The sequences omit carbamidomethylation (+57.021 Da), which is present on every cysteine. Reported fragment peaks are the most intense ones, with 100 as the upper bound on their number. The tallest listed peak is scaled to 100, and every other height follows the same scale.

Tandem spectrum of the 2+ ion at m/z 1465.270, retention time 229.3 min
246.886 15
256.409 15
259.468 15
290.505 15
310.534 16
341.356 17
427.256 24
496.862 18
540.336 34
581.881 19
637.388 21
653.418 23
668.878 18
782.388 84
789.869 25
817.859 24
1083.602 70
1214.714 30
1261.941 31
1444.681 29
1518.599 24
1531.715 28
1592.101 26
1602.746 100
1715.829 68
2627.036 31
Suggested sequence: DLVVLLFETALLASGFSLEEPQSHASR
Probability correct: 90%
Monoisotopic mass: 2928.5233 Da
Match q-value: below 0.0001
Protein match: Heat shock protein 90 (hsp-90, Q18688)
Residues the ladder does not order: D1-V4, F7-L11, G15-E20, P21-R27
Fragment annotation: 427.256 b4; 540.336 b5; 653.418 b6; 782.388 y7; 1083.602 b10-H2O; 1214.714 b11; 1444.681 y13; 1531.715 y14; 1602.746 y15; 1715.829 y16

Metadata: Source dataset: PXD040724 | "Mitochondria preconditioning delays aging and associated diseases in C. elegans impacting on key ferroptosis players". Source species: Caenorhabditis elegans. Digestion: trypsin. Acquired on Q Exactive.